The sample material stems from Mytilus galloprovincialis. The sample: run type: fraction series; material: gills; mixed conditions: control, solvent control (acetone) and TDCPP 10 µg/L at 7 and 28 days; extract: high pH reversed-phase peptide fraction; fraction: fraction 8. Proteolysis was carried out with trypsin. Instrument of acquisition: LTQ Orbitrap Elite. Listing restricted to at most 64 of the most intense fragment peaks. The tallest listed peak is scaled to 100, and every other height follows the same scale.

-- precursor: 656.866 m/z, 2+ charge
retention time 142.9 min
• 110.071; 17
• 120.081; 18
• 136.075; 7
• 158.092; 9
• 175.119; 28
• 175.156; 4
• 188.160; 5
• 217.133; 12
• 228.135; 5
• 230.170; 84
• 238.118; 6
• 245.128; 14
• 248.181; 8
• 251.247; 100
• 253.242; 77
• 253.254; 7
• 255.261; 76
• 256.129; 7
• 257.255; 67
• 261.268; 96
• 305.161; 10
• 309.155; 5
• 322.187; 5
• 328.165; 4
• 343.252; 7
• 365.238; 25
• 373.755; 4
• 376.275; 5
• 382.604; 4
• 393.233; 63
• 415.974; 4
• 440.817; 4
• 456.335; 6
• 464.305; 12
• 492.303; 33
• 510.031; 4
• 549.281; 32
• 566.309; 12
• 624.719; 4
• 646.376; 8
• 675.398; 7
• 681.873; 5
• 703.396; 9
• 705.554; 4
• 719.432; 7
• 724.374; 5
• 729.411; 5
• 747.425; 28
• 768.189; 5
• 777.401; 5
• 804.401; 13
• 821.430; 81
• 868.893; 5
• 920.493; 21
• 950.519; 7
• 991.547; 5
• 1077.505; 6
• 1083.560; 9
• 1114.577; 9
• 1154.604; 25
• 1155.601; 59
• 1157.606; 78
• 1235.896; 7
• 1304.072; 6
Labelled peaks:
- 175.119: y1 +R
- 322.187: y2 +F
- 566.309: y4 +PF
- 724.374: y6 +GT
- 821.430: y7 +P
- 920.493: y8 +V
- 393.233: b1 +[TMT6plex]-Y
- 492.303: b2 +V
- 646.376: b4 +PG
- 747.425: b5 +T
- 991.547: b7 +PF
- 158.092: y1-NH3
- 305.161: y2-NH3
- 549.281: y4-NH3
- 804.401: y7-NH3
- 729.411: b5-H2O
- 365.238: a1
- 464.305: a2
- 719.432: a5
- 238.118: internal-PGT-H2O
- 256.129: internal-PGT
- 120.081: immonium F
- 136.075: immonium Y
- 230.170: cleaved tag
Rank 1: [TMT6plex]-YVPGTPFFR
Probability: 0.99
Runners-up: none
Modified residues: a TMT 6/10/11-plex tag on the N-terminus
Elemental formula: C62[13C]4H94N13[15N]O14
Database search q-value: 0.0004
Protein: Dynein heavy chain, axonemal (MGAL_10B088269, A0A8B6G7V9)
Precursor neutral mass: 1311.717 Da